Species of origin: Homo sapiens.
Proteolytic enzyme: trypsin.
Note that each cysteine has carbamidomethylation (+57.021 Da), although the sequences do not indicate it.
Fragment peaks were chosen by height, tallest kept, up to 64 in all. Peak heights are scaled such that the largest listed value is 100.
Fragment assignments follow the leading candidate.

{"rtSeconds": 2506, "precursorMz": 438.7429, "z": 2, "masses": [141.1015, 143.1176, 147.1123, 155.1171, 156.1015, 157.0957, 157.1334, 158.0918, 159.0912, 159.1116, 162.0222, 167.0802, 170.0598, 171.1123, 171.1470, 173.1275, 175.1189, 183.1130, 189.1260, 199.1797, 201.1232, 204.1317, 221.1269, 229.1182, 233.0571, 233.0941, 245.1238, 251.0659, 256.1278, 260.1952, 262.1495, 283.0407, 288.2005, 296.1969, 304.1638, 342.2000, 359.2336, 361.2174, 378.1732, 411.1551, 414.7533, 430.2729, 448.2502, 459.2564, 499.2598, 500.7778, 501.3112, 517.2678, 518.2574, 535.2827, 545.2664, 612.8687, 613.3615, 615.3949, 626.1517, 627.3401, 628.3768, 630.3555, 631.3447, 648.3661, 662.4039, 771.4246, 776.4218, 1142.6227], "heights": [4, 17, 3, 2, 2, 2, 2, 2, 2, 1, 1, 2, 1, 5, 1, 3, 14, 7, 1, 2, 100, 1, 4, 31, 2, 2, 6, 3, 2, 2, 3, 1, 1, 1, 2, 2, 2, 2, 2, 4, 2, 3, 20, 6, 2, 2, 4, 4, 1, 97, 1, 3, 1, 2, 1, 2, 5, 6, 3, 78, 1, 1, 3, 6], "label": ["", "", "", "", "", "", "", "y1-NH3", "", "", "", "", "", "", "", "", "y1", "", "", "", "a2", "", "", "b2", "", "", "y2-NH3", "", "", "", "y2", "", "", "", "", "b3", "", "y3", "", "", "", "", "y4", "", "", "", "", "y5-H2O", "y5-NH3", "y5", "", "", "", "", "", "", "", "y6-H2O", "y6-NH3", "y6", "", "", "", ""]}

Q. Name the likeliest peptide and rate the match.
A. DLLSSVSR, probability 0.99

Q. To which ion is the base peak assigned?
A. The peak at m/z 201.1232 is the ion a2, which here means the first 2 residues (DL), charge 1+, minus CO.

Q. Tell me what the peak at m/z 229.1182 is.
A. The peak at m/z 229.1182 is assigned to b2, which represents the first 2 residues (DL), charge 1+.

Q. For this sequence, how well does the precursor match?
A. m/z (calc) = 438.7429; error = 0.0 ppm.

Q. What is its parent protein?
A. Annexin A7 (ANXA7, P20073), residues 390 to 397.